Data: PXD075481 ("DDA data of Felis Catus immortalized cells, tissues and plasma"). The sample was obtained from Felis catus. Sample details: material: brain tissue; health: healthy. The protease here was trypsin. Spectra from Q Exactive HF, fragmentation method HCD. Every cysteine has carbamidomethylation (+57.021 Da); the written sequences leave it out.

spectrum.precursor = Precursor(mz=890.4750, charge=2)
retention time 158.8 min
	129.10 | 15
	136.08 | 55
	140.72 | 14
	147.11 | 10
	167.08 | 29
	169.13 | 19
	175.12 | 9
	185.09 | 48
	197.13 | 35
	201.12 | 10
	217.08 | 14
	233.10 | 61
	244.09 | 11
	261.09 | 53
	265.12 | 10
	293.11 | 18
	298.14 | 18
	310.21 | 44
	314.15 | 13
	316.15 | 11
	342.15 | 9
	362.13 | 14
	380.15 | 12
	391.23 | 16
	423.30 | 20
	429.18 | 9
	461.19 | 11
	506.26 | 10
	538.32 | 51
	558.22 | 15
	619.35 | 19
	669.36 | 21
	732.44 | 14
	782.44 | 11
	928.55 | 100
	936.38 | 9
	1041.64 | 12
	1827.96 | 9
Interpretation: EMVDTYLPVILDMIK [0.99]
Modified residues: none
Precursor error: +8.8 ppm
Bond coverage: 8 of 14
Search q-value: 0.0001
Protein match: Prosaposin (PSAP, A0ABI7YHN0)
Neutral mass: 1778.935 Da
Order taken from the database: E1-M2, V3-Y6, P8-V9, M13-I14
Interpreted peaks:
y1-H2O+	129.10
imm(Y)	136.08
y1+	147.11
internal-PV-CO	169.13
internal-PV	197.13
internal-DT	217.08
a2+	233.10
b2+	261.09
internal-TY	265.12
internal-VDT-H2O	298.14
internal-LPV	310.21
internal-VDT	316.15
b3-H2O+	342.15
internal-DTY	380.15
y3+	391.23
internal-LPVI	423.30
y4+	506.26
internal-PVILD	538.32
b5-H2O+	558.22
y5+	619.35
internal-PVILDM	669.36
y6+	732.44
y8+	928.55
y9+	1041.64